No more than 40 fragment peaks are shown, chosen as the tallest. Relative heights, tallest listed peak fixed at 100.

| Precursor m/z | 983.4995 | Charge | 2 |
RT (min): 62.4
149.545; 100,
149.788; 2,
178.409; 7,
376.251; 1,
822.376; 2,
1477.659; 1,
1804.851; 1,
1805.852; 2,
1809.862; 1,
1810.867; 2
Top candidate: (tmtpro)-AITYYLDVSAEC(cam)TR (60%)
Observed mass: 1964.984 Da
Ion assignments: 822.376 y7, 1477.659 y12, 376.251 b1

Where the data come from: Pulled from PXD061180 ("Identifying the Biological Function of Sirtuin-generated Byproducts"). Organism(s): Homo sapiens. Cleavage enzyme: trypsin. Data were collected with HCD fragmentation on Orbitrap Fusion Lumos.